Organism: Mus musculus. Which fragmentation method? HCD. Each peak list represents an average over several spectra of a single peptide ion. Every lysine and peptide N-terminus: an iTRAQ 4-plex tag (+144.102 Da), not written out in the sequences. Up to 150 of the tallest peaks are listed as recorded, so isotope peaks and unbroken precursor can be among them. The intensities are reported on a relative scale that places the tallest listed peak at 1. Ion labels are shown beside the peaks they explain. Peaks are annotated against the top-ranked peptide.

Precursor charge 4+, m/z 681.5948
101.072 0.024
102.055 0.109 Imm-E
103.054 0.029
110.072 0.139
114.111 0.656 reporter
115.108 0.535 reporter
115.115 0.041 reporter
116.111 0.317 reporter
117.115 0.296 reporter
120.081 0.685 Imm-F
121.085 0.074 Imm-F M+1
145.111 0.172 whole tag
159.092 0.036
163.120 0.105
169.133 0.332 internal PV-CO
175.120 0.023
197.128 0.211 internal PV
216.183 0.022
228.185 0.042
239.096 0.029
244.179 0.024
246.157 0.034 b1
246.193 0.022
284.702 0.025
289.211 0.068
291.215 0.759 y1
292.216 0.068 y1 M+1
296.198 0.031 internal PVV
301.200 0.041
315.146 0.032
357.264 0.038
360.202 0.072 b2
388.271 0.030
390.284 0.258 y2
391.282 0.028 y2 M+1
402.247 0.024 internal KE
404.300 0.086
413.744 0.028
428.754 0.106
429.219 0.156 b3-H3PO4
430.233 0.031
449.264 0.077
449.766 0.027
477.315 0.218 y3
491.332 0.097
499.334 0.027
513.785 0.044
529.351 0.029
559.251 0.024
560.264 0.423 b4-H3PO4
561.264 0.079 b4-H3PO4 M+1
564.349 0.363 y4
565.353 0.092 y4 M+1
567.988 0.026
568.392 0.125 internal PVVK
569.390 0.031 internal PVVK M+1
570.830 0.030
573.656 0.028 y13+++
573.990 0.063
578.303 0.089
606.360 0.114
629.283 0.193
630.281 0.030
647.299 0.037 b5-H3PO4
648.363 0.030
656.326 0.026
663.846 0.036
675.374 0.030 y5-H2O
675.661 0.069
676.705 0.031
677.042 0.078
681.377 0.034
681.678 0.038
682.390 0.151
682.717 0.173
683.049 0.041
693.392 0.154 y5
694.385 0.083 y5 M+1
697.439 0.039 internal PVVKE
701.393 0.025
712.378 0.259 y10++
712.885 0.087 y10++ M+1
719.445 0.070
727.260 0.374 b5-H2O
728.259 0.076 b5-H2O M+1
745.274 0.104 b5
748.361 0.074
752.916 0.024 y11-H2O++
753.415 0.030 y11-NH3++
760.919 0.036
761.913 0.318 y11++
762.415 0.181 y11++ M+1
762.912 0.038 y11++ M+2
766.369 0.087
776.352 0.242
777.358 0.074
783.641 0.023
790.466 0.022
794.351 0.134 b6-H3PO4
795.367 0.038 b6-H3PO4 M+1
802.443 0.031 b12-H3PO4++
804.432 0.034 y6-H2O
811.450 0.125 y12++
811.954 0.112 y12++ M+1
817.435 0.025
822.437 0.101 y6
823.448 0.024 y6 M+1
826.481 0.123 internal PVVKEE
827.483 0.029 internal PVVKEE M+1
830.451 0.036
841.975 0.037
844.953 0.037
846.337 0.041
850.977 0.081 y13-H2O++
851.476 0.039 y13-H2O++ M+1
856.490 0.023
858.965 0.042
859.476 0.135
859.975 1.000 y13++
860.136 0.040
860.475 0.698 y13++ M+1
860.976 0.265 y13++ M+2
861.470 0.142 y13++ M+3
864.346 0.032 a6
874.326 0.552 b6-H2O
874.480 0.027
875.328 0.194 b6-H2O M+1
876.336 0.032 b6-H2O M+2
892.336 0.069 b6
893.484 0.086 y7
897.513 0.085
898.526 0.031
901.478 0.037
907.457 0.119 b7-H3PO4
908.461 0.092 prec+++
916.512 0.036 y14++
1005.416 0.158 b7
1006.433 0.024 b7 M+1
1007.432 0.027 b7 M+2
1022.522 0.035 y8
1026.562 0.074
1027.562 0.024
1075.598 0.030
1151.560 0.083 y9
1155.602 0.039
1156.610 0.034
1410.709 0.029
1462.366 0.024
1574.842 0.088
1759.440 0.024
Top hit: TNS(+79.97)MSFLPVVKEEAEESSVK - confident, 99%
PTMs: phosphorylation on S3
Matched intensity: 75%
Protein: Nesprin-2 (Syne2, Q6ZWQ0)
Protein positions: 4094-4113
Organism: Mus musculus
Residues the ladder does not order: S3-S5